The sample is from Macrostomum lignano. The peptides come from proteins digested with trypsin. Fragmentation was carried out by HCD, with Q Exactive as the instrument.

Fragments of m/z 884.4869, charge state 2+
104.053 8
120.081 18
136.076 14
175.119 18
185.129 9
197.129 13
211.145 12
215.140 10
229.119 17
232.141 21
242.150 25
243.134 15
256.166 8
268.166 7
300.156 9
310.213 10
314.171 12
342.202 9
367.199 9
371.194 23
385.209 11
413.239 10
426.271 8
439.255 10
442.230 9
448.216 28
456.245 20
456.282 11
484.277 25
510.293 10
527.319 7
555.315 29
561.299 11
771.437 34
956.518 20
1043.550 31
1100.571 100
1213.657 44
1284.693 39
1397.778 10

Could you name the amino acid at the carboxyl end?
The residue is arginine (R).

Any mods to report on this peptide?
No modification to report.

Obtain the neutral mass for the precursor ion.
The calculation (m/z − 1.00728) × 2 returns 1766.959 Da.

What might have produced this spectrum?
AAVELALGSANPILSEGR
ID confidence: 99%

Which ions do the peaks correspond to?
m/z 175.12: y1
m/z 232.14: y2
m/z 448.22: y4
m/z 561.30: y5
m/z 771.44: y7
m/z 956.52: y9
m/z 1043.55: y10
m/z 1100.57: y11
m/z 1213.66: y12
m/z 1284.69: y13
m/z 1397.78: y14
m/z 242.15: b3
m/z 371.19: b4
m/z 484.28: b5
m/z 555.32: b6
m/z 456.28: a5
m/z 527.32: a6
m/z 185.13: internal-LA
m/z 211.15: internal-PI
m/z 215.14: internal-EL-CO
m/z 229.12: internal-VE
m/z 243.13: internal-EL
m/z 300.16: internal-AVE
m/z 314.17: internal-ELA
m/z 342.20: internal-VEL
m/z 413.24: internal-AVEL

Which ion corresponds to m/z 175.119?
The peak at m/z 175.119 is y1: the last residue (R), charge 1+.

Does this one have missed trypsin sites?
None were missed.

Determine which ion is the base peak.
m/z 1100.571 is labelled y11, which refers to the last 11 residues (GSANPILSEGR), charge 1+.